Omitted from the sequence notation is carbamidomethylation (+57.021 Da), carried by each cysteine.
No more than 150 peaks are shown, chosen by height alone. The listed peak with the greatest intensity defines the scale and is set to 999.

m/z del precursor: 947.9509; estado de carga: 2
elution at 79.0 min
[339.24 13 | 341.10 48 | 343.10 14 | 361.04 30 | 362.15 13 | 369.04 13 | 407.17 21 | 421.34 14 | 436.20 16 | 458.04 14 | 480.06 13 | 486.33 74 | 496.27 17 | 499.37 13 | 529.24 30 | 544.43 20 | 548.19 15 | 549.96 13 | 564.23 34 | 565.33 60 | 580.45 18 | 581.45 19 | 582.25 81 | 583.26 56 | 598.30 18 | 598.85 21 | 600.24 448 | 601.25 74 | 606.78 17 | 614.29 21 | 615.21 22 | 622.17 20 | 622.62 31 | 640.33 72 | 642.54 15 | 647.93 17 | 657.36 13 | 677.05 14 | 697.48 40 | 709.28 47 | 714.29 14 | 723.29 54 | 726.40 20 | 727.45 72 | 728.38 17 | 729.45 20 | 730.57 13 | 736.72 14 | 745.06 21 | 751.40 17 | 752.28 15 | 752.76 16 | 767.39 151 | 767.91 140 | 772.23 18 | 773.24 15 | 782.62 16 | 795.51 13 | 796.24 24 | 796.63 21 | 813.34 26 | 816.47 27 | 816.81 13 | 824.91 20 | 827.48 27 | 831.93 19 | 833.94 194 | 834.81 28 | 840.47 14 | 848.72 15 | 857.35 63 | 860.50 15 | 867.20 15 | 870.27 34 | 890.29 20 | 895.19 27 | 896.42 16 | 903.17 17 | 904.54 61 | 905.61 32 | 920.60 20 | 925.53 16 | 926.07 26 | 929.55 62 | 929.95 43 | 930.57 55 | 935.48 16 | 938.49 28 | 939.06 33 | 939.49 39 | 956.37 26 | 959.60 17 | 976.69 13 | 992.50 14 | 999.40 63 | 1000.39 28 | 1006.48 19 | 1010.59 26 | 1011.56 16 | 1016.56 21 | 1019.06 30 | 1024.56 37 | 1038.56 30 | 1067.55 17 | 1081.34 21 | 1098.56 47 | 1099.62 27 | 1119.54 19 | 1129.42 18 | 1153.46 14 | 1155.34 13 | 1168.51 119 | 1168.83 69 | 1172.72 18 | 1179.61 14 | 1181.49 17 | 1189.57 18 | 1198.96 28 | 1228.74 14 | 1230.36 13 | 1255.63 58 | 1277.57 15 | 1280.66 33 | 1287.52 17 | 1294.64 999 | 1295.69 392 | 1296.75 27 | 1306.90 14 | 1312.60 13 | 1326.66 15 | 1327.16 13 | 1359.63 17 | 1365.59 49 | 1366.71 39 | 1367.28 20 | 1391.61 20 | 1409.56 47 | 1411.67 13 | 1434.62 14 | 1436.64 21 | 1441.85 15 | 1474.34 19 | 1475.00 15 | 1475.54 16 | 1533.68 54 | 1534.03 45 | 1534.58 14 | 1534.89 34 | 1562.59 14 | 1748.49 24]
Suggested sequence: LDPQDASPDVELEPVDR, fairly high, 90%
Modifications: none; Mass error: -4.4 ppm; Backbone bonds with an ion: 6 of 16; Protein match: N-acetyltransferase domain-containing protein (AB1Y20_003343, A0AB34JE80); Observed mass: 1893.887 Da; Residues the ladder does not order: L1-D2, P3-A6, P8-V10, E11-L12, P14-R17
Fragment ions:
  486.33 y4
  615.21 y5
  857.35 y7
  1168.51 y10
  1255.63 y11
  833.94 y15^2+
  640.33 b6
  727.45 b7
  1038.56 b10
  1280.66 b12
  1409.56 b13
  938.49 y8-18
  709.28 b7-18

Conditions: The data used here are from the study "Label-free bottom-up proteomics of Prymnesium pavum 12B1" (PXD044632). The analysed material came from Prymnesium parvum. Sample details: strain: 12B1; material: lyophilized cell pellet; extract: tryptic peptides (urea/SDS lysate). Enzyme used for proteolysis: trypsin. Instrument: Orbitrap Fusion (fragmentation by CID). MS2 resolution: low (0.5 m/z tolerance).